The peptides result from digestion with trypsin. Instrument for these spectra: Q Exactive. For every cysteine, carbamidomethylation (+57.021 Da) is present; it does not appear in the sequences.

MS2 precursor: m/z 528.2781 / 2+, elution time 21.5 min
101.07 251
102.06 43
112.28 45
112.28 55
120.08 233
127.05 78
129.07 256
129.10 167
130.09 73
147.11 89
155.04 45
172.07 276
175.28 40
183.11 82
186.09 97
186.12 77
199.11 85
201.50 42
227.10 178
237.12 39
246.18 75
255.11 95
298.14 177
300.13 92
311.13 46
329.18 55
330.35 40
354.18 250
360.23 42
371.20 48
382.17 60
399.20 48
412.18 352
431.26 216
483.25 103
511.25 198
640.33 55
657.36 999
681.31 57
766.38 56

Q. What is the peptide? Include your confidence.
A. GAGNVPEANVK (almost certain, 99%)

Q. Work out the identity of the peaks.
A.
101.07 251 a2
102.06 43 Imm-E
112.28 45 none
112.28 55 none
120.08 233 none
127.05 78 none
129.07 256 b2
129.10 167 y1-H2O
130.09 73 y1-NH3
147.11 89 y1
155.04 45 none
172.07 276 int GN
175.28 40 none
183.11 82 none
186.09 97 b3
186.12 77 none
199.11 85 int PE-CO
201.50 42 none
227.10 178 int PE
237.12 39 none
246.18 75 y2
255.11 95 none
298.14 177 int PEA
300.13 92 b4
311.13 46 none
329.18 55 y6²⁺
330.35 40 none
354.18 250 none
360.23 42 y3
371.20 48 a5
382.17 60 b5-NH3
399.20 48 b5
412.18 352 int PEAN
431.26 216 y4
483.25 103 none
511.25 198 int PEANV
640.33 55 y6-NH3
657.36 999 y6
681.31 57 none
766.38 56 none

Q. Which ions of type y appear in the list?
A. y1, y2, y3, y4 and y6.